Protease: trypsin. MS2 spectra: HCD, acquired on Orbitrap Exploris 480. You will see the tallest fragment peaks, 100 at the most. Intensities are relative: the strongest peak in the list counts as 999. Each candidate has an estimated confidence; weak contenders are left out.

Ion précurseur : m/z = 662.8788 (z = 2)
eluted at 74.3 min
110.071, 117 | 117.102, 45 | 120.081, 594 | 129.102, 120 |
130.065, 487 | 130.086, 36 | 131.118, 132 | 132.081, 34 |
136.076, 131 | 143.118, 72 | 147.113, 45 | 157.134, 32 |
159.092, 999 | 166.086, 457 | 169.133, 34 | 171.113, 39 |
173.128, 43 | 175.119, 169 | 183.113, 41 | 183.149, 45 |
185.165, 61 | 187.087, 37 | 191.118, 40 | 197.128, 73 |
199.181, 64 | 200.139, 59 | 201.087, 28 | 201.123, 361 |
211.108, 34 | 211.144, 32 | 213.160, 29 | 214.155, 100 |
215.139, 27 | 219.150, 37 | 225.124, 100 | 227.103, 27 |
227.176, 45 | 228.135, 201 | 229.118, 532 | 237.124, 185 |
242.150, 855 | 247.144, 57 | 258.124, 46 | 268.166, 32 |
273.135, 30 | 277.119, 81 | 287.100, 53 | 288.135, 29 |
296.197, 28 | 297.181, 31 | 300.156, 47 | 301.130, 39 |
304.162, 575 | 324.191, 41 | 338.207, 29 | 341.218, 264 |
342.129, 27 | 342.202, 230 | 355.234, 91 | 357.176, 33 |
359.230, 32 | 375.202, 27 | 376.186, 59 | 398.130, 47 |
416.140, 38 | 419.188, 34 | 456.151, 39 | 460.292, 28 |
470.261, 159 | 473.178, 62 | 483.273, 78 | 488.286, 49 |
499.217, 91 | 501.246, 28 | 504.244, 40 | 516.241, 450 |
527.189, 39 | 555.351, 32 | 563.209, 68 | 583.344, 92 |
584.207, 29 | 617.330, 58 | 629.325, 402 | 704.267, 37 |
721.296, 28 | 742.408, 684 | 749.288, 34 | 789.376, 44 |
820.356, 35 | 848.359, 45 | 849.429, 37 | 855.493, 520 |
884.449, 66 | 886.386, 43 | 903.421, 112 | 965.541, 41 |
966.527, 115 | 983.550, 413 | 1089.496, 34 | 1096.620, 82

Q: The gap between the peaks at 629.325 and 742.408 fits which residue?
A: The spacing comes out at 113.083. That corresponds to leucine or isoleucine (L/I), residue mass 113.084.

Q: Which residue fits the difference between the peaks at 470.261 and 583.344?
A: Between the peaks lies a gap of 113.083, matching leucine or isoleucine (L/I), for which the residue mass is 113.084.

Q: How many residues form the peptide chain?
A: Number of residues: 11.

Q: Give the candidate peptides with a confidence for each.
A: DLIQILLPDER [0.99]

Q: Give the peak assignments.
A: y1 (175.119) | y2 (304.162) | y3 (419.188) | y4 (516.241) | y5 (629.325) | y6 (742.408) | y7 (855.493) | y8 (983.550) | b2 (229.118) | b3 (342.202) | b4 (470.261) | b5 (583.344) | y4-NH3 (499.217) | y8-H2O (965.541) | y8-NH3 (966.527) | y8-H2O²⁺ (483.273) | b2-H2O (211.108) | b3-H2O (324.191) | a2 (201.123) | a5 (555.351) | int. LP-CO (183.149) | int. LI-CO (199.181) | int. LP (211.144) | int. IQ-CO (214.155) | int. LI (227.176) | int. IQ (242.150) | int. PDE (342.129) | int. LIQ (355.234)